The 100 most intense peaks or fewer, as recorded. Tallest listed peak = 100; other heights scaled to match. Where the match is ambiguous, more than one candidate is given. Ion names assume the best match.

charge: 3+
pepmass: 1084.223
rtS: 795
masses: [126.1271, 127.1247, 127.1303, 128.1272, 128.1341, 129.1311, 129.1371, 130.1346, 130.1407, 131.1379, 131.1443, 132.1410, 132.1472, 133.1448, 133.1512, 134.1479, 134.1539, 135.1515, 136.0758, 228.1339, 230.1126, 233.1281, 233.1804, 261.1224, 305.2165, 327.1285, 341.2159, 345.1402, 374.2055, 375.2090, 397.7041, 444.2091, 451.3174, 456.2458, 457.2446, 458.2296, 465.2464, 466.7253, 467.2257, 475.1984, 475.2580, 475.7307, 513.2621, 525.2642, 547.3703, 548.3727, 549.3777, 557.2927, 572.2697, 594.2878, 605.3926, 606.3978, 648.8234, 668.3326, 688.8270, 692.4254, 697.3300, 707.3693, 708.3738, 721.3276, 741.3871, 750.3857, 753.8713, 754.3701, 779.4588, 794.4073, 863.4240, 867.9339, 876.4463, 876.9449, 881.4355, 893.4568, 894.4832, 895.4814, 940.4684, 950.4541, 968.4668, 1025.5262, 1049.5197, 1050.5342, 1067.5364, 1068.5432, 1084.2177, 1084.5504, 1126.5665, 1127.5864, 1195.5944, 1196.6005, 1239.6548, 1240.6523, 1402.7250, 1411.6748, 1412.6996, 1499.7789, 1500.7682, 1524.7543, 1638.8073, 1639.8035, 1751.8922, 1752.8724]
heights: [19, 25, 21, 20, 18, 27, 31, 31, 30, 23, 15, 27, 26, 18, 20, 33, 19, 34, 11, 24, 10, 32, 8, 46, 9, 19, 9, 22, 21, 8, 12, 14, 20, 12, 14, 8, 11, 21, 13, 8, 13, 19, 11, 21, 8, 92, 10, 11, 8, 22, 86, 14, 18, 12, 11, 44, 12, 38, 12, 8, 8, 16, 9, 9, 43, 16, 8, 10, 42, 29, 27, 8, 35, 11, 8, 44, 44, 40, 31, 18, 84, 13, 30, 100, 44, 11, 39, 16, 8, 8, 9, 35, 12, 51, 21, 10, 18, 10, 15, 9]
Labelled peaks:
- 451.3174: y1
- 548.3727: y2
- 605.3926: y3
- 692.4254: y4
- 779.4588: y5
- 894.4832: y6
- 1025.5262: y7
- 513.2621: y7++
- 1126.5665: y8
- 1239.6548: y9
- 1402.7250: y10
- 1499.7789: y11
- 750.3857: y11++
- 465.2464: b1
- 594.2878: b2
- 707.3693: b3
- 794.4073: b4
- 881.4355: b5
- 968.4668: b6
- 1067.5364: b7
- 1195.5944: b8
- 1411.6748: b10
- 1524.7543: b11
- 1638.8073: b12
- 1751.8922: b13
- 741.3871: y11-H2O++
- 863.4240: b5-H2O
- 950.4541: b6-H2O
- 1049.5197: b7-H2O
- 940.4684: a6
- 1084.2177: parent+++
- 228.1339: internal-VQ
- 230.1126: internal-QT
- 233.1281: internal-PY-CO
- 261.1224: internal-PY
- 327.1285: internal-QTD-H2O
- 341.2159: internal-INL
- 345.1402: internal-QTD
- 374.2055: internal-LPY
- 444.2091: internal-VQTD
- 456.2458: internal-DINL
- 475.2580: internal-PYLT
- 721.3276: internal-PYLTMD
- 136.0758: immonium Y
- 305.2165: whole tag
- 126.1271: reporter
- 127.1247: reporter
- 127.1303: reporter
- 128.1272: reporter
- 128.1341: reporter
- 129.1311: reporter
- 129.1371: reporter
- 130.1346: reporter
- 130.1407: reporter
- 131.1379: reporter
- 131.1443: reporter
- 132.1410: reporter
- 132.1472: reporter
- 133.1448: reporter
- 133.1512: reporter
- 134.1479: reporter
- 134.1539: reporter
- 135.1515: reporter
- 375.2090: internal-LPY isotope
- 549.3777: y2 isotope
- 606.3978: y3 isotope
- 708.3738: b3 isotope
- 895.4814: y6 isotope
- 1068.5432: b7 isotope
- 1084.5504: parent+++ isotope
- 1196.6005: b8 isotope
- 1240.6523: y9 isotope
- 1639.8035: b12 isotope
Hits:
1. (tmtpro)-C(cam)ELSSSVQTDINLPYLTMDSSGPK(tmtpro) (confident, 99%)
Calculated mass: 3249.6394 Da
Matched intensity: 83%
Bonds covered: 22 of 23
From protein: Stress-70 protein, mitochondrial (HSPA9, P38646)
Residues: 317-340
Measured neutral mass: 3249.647 Da

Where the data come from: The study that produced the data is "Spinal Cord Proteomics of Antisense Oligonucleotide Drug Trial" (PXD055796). The sample was sourced from Homo sapiens. Post-mortem spinal cord tissue from C9orf72 ALS patients treated with the antisense oligonucleotide BIIB078, untreated C9orf72 ALS cases and controls was profiled by global proteomics to assess target engagement and proteome changes. Samples were TMT-multiplexed in two batches, each fractionated offline by high-pH reversed-phase chromatography. Conditions of this sample: run type: fraction series; material: spinal cord tissue; extract: high-pH reversed-phase peptide fraction; fraction: 87. Digest: trypsin. Acquired on Orbitrap Astral with HCD.